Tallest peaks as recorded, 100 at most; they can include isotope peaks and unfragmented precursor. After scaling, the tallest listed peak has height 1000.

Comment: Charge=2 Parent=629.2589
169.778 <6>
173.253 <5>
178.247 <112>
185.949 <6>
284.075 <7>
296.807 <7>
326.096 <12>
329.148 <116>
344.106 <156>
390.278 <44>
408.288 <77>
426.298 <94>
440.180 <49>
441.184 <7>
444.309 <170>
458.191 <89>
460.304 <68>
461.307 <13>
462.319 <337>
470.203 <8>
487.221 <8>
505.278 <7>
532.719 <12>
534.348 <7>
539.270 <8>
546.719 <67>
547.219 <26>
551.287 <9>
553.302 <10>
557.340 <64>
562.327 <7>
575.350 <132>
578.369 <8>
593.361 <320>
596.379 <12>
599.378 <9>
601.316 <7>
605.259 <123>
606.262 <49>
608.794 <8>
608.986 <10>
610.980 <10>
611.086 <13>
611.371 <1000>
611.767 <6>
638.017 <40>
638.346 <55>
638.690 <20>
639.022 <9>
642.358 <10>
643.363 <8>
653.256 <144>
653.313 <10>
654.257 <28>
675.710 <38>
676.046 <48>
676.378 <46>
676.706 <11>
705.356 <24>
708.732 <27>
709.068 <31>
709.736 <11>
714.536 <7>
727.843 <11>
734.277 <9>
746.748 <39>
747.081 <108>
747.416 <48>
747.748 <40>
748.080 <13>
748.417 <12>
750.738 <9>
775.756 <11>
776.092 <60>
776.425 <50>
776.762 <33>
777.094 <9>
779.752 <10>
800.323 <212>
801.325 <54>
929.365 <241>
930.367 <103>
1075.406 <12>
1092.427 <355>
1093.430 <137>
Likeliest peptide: PYNDYFEYF (confident, 99%)
Elemental formula: C63H72N10O18; Calculated mass: 1256.5026 Da; Mass error: +0.5 ppm; Matched intensity: 31%; Cleavages seen: 4 of 8; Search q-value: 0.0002; Order taken from the database: P1-Y5
Labelled peaks:
ion	m/z
y2	329.148
y3	458.191
y4	605.259
b5	653.256
b6	800.323
b7	929.365
b8	1092.427
y3-H2O	440.180
b8-NH3	1075.406
y3-H2O M+1	441.184
y4 M+1	606.262
b5 M+1	654.257
b6 M+1	801.325
b7 M+1	930.367
b8 M+1	1093.430

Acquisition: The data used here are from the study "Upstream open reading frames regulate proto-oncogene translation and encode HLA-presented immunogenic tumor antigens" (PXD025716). The sample under study is from Homo sapiens. Recorded for this sample: material: CD34-enriched hematopoietic progenitor cells from mobilized blood; clinical group: benign (no hematological malignancy); extract: HLA class I peptides (W6/32 immunoaffinity); method: nano-LC-MS/MS, Orbitrap Fusion Lumos, CID, positive. Digestion enzyme: none used. Precursor fragmentation: CID.